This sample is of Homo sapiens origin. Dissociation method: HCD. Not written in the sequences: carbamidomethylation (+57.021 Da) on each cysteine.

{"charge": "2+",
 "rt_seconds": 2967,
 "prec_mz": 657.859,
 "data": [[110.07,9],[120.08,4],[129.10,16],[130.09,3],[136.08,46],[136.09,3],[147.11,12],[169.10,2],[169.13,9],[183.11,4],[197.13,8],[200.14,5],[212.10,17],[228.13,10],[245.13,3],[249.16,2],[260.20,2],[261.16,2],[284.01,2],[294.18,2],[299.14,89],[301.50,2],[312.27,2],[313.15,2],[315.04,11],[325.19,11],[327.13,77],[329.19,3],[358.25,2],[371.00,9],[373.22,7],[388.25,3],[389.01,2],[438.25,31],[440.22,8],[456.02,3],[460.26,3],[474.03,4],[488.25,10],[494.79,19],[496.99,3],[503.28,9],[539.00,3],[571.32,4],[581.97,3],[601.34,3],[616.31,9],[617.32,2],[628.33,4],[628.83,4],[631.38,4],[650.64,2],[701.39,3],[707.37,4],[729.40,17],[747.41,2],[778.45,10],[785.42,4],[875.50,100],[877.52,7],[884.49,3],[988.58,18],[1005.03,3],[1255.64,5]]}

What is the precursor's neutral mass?
It is 1313.703 Da, since (m/z − 1.00728) × 2 gives that value.

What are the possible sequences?
YYLPFKDQLK, confident

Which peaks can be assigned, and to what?
F immonium 120.08
y1-H2O 129.10
y1-NH3 130.09
Y immonium 136.08
y1 147.11
int. PF 245.13
y2 260.20
a2 299.14
b2 327.13
int. PFK 373.22
y3 388.25
y7^2 438.25
b3 440.22
int. PFKD 488.25
y8^2 494.79
y4 503.28
int. PFKDQ 616.31
y5 631.38
y6 778.45
y7 875.50
y8 988.58

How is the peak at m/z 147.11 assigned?
m/z 147.11 is assigned as y1, that is, the last residue (K), charge 1+.

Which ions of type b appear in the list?
b2 and b3.